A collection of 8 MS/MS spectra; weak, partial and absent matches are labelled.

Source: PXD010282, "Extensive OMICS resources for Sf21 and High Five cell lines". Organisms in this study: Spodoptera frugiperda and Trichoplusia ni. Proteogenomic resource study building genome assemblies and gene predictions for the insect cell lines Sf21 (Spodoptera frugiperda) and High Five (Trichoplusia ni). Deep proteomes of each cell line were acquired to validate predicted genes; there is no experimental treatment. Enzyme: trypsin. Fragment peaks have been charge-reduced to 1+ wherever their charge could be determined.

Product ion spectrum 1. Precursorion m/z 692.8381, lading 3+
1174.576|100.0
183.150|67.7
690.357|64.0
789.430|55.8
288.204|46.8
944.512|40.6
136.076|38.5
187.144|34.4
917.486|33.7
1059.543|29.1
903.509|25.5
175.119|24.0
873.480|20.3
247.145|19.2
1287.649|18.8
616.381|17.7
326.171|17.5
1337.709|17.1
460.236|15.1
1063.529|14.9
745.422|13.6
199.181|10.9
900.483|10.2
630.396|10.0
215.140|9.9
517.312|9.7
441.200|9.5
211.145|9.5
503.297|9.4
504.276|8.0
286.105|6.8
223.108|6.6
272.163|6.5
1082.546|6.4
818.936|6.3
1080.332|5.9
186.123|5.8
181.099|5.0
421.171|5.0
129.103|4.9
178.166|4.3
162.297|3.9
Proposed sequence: no reliable match

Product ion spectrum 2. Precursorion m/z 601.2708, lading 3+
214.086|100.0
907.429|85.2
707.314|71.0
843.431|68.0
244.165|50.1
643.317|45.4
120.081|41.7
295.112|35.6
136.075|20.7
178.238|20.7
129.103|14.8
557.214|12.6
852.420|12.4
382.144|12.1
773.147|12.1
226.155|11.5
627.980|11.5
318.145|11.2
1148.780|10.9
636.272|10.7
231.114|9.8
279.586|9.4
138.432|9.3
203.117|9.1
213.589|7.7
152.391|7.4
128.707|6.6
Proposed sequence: unknown

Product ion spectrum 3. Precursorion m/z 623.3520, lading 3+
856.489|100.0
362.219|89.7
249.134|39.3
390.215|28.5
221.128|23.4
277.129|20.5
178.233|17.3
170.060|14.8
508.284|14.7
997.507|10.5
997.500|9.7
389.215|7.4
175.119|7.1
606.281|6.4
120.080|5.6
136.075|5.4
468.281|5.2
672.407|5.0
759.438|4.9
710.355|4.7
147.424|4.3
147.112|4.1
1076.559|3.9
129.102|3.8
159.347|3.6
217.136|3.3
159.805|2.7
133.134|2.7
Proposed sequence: no confident match

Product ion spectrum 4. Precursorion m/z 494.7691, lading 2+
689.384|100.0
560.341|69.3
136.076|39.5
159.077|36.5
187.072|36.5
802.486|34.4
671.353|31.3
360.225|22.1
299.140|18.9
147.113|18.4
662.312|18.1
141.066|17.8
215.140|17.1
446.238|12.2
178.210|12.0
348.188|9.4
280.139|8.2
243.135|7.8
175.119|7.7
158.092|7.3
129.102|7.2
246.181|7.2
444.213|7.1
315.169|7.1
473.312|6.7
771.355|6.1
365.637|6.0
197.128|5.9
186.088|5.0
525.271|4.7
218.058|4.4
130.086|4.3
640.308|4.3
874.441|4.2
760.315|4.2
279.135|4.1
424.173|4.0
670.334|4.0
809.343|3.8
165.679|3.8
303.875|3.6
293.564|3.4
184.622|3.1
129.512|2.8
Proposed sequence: unassigned

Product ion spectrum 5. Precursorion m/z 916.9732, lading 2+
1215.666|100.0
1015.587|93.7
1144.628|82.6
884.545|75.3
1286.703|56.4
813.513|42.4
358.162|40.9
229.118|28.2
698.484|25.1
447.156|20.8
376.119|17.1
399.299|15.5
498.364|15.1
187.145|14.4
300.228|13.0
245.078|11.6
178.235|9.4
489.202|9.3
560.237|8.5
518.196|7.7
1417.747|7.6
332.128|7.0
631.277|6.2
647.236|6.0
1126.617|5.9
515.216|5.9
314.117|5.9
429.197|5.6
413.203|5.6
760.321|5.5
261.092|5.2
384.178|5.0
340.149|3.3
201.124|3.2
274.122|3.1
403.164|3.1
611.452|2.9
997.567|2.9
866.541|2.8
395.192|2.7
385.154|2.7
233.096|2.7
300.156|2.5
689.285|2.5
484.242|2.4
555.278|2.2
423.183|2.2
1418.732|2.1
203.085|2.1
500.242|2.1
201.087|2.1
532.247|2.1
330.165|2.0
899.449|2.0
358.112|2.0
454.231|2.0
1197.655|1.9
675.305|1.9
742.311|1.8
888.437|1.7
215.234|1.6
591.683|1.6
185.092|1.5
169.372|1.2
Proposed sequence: unidentified

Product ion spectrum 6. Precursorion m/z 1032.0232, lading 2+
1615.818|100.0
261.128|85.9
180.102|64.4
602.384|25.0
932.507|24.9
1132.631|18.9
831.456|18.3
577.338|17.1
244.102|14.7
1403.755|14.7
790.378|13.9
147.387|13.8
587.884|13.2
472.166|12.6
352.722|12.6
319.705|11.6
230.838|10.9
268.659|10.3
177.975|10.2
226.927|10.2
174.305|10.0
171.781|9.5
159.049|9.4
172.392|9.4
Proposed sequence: no peptide assigned

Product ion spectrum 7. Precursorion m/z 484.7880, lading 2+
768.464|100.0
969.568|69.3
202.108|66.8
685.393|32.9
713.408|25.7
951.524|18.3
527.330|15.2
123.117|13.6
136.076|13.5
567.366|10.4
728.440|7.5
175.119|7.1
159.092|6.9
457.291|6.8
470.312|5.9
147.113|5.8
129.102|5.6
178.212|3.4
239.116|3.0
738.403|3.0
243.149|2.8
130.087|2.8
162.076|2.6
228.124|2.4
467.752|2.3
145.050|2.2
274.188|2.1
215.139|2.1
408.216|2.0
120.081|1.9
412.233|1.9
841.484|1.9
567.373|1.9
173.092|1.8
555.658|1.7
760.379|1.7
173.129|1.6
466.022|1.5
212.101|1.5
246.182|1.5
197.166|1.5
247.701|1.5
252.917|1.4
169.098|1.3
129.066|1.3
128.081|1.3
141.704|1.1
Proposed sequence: unknown

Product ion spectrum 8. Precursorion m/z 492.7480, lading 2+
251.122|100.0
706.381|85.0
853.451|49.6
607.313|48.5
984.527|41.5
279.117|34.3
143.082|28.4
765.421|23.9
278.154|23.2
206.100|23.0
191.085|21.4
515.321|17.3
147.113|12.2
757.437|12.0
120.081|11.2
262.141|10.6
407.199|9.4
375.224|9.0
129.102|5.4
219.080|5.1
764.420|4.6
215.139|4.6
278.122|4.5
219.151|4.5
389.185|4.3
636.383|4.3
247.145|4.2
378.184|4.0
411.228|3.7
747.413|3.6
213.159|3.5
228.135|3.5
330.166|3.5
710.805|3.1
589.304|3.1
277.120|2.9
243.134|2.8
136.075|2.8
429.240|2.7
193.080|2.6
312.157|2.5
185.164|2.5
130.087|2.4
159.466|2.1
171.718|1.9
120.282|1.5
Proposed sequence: MFVLSEMK
Certainty: 0.95
Protein: DNA-directed RNA polymerase III subunit RPC8 (LOC113496591, A0A7E5VTS2) | Protein's organism: Trichoplusia ni
Matched peaks: 120.081 -> F immonium, 129.102 -> y1-18, 130.087 -> y1-17, 147.113 -> y1, 185.164 -> int VL-28, 213.159 -> int VL, 219.151 -> int FV-28, 247.145 -> int FV, 251.122 -> a2, 278.154 -> y2, 279.117 -> b2, 312.157 -> int LSE-18, 330.166 -> int LSE, 378.184 -> b3, 389.185 -> y3-18, 407.199 -> y3, 589.304 -> y5-18, 607.313 -> y5, 706.381 -> y6, 853.451 -> y7